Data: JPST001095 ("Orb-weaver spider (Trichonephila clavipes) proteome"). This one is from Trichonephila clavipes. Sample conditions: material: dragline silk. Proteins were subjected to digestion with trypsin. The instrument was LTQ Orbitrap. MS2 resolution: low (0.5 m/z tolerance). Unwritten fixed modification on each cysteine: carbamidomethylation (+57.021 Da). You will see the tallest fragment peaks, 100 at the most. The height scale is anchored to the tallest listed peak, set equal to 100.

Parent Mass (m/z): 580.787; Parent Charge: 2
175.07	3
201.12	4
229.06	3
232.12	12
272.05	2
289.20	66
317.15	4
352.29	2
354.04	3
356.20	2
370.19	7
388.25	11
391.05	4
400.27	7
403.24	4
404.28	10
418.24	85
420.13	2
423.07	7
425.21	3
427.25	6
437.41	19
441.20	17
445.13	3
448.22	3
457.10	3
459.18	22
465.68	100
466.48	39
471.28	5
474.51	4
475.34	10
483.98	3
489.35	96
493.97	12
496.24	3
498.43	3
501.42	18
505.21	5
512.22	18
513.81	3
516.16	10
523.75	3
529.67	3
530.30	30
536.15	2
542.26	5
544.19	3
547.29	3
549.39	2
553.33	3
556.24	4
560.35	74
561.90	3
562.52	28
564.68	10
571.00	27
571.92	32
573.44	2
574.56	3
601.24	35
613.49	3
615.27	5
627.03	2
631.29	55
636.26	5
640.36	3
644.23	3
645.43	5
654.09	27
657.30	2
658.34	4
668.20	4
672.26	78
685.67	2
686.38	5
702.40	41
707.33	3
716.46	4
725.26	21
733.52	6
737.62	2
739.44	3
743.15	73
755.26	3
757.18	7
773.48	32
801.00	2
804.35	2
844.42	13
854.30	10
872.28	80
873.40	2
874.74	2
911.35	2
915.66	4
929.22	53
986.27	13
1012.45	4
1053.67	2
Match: SSAAAAAAAAEGGR (prob. 0.99)
Modified residues: none
Elemental formula: C45H77N17O19
Explained intensity: 67%
Bonds covered: 10 of 13
Organism: Trichonephila clavipes
Observed mass: 1159.559 Da
Termini: one end was not made by the enzyme
Stretches of unproven order: G13-R14
Peak assignments: 489.35 is y(5), 418.24 is y(4), 872.28 is b(11), 672.26 is b(9), 560.35 is y(6), 743.15 is b(10), 289.20 is y(3), 631.29 is y(7), 929.22 is b(12), 702.40 is y(8), 601.24 is b(8), 773.48 is y(9), 571.92 is precursor-H2O 2+, 530.30 is b(7), 459.18 is b(6), 725.26 is b(10)-H2O, 512.22 is b(7)-H2O, 441.20 is b(6)-H2O, 844.42 is y(10), 986.27 is b(13) or y(12), 493.97 is y(12) 2+, 232.12 is y(2), 388.25 is b(5), 854.30 is b(11)-H2O, 400.27 is y(4)-H2O, 370.19 is b(5)-H2O, 471.28 is y(5)-H2O, 542.26 is y(6)-H2O, 317.15 is b(4), 911.35 is b(12)-H2O, 873.40 is b(11) 13C